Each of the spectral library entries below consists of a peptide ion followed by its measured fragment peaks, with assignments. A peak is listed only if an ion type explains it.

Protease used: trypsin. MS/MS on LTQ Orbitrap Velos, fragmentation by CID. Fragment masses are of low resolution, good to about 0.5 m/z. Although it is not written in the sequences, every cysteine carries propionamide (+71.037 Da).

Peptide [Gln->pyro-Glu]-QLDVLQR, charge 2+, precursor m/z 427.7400
#1 [175.1, 9] y1
#2 [197.1, 2] a2
#3 [303.1, 27] y2
#4 [340.1, 8] b3
#5 [399.2, 7] y3-NH3
#6 [400.3, 2] y3-NH3 iso1
#7 [411.2, 38] a4
#8 [416.2, 100] y3
#9 [418.5, 11] prec-H2O++
#10 [439.2, 38] b4
#11 [515.4, 5] y4
#12 [552.3, 34] b5
#13 [630.4, 3] y5
#14 [680.4, 7] b6
Confidence: near certain, 99%

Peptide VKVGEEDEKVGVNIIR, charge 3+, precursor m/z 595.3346
#1 [228.2, 3] b2
#2 [327.3, 2] b3
#3 [505.5, 9] y9-H2O++
#4 [514.4, 15] y9++
#5 [557.4, 8] b10++
#6 [562.4, 18] y15+++
#7 [671.5, 15] y6
#8 [672.5, 5] y6 iso1
#9 [701.1, 2] y12++
#10 [729.6, 31] y13++
#11 [757.4, 9] b7
#12 [758.4, 3] b7 iso1
#13 [770.4, 10] y7 or y14-NH3++
#14 [779.2, 100] y14++
#15 [886.5, 4] b8
#16 [887.5, 1] b8 iso1
#17 [1014.6, 2] b9
Confidence: near certain, 99%

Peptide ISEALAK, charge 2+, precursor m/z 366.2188
#1 [129.1, 3] y1-H2O
#2 [147.1, 4] y1
#3 [173.1, 13] a2
#4 [201.1, 22] b2
#5 [218.1, 3] y2
#6 [312.2, 3] b3-H2O
#7 [330.3, 4] b3
#8 [331.3, 2] y3
#9 [357.3, 52] prec-H2O++
#10 [401.4, 2] b4
#11 [402.3, 8] y4
#12 [403.4, 1] y4 iso1
#13 [531.3, 79] y5
#14 [532.4, 7] y5 iso1
#15 [585.4, 3] b6
#16 [600.4, 4] y6-H2O
#17 [618.4, 100] y6
#18 [619.4, 12] y6 iso1
Confidence: near certain, 99%

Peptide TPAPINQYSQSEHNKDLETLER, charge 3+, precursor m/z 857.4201
#1 [628.0, 7] y10++
#2 [735.9, 10] y12++
#3 [760.5, 8] y6
#4 [768.0, 95] y19+++
#5 [784.7, 5] b14++
#6 [791.7, 92] y20+++
#7 [824.0, 42] y21+++
#8 [839.5, 12] b15-H2O++
#9 [843.6, 18] y14++
#10 [848.7, 6] b15++
#11 [875.5, 6] y7
#12 [876.4, 4] y7 iso1
#13 [906.1, 8] b16++
#14 [925.2, 14] y15++
#15 [962.4, 5] b17++
#16 [989.3, 10] y16++
#17 [1046.3, 27] y17++
#18 [1102.8, 9] y18++
#19 [1117.7, 4] y9
#20 [1151.3, 100] y19++
#21 [1186.9, 37] y20++
Confidence: near certain, 99%